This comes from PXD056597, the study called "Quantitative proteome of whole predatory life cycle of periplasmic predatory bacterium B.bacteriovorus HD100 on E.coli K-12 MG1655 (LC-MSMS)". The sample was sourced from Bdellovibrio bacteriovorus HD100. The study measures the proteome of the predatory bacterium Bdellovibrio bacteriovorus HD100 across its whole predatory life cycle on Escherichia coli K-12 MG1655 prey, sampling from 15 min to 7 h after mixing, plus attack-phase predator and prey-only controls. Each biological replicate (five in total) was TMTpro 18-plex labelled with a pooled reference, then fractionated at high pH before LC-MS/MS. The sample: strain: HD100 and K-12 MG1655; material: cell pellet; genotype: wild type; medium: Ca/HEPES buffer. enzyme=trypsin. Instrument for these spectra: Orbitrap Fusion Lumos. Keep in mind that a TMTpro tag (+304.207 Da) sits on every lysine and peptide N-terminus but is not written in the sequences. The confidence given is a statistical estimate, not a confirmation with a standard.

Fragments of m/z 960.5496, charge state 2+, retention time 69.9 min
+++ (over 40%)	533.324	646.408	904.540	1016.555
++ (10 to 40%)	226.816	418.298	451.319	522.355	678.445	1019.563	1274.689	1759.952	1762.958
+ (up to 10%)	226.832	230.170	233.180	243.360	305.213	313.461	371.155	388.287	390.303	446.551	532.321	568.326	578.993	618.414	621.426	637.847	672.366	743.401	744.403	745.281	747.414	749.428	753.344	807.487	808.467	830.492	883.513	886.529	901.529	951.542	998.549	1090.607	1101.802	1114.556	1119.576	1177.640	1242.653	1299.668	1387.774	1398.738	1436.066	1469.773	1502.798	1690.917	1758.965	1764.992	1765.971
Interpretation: IDLPSADPEGVAK 0.99
Modifications: only the fixed ones
Elemental formula: C73[13C]14H144N16[15N]4O27
Theoretical neutral mass: 1919.0861 Da
Error: -0.8 ppm
Cleavages seen: 12 of 12
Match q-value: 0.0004
Protein match: Elongation factor 4 (lepA, P60930)
Location: 135-147
Neutral mass: 1919.085 Da
Identified fragments:
305.213 → whole tag
371.155 → int. PSAD
390.303 → a(1)
418.298 → b(1)
451.319 → y(1)
522.355 → y(2)
533.324 → b(2)
618.414 → a(3)
621.426 → y(3)
637.847 → y(10)++
646.408 → b(3)
678.445 → y(4)
807.487 → y(5)
830.492 → b(5)
883.513 → b(6)-H2O
886.529 → y(6)-H2O
901.529 → b(6)
904.540 → y(6)
951.542 → p-H2O++
998.549 → b(7)-H2O
1016.555 → b(7)
1019.563 → y(7)
1090.607 → y(8)
1177.640 → y(9)
1242.653 → b(9)
1274.689 → y(10)
1299.668 → b(10)
1387.774 → y(11)
1398.738 → b(11)
1469.773 → b(12)
1502.798 → y(12)